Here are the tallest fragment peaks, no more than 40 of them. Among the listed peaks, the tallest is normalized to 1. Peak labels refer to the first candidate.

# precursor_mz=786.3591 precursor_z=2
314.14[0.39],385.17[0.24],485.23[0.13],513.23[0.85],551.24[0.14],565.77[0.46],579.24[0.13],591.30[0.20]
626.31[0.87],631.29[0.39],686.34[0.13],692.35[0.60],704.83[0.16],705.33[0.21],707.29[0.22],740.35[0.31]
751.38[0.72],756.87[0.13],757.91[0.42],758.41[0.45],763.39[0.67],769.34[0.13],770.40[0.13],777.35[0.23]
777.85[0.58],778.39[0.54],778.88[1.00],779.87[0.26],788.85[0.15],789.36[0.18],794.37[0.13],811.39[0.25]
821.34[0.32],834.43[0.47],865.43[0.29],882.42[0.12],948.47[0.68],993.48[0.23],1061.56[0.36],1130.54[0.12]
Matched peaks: 751.38 -> y6 | 865.43 -> y7 | 993.48 -> y8 | 1130.54 -> y9 | 565.77 -> y9^2+ | 631.29 -> y10^2+ | 704.83 -> y11^2+ | 579.24 -> b4 | 707.29 -> b5 | 821.34 -> b6 | 551.24 -> a4 | 777.35 -> parent-H2O^2+ | 777.85 -> parent-NH3^2+ | 705.33 -> y11^2+ 13C
Call: YFMHQNPHNLDR, probability 99%
Chemical formula: C69H98N22O19S
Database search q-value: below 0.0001
Neutral mass: 1570.704 Da
Stretches of unproven order: P7-R12

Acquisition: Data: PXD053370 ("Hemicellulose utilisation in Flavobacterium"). The specimen is from Flavobacterium sp. F52. Sample details: strain: DSM2064 (UW101); material: whole cells; medium: minimal A medium with xyloglucan. Digestion enzyme: trypsin. Instrument used: Orbitrap Fusion.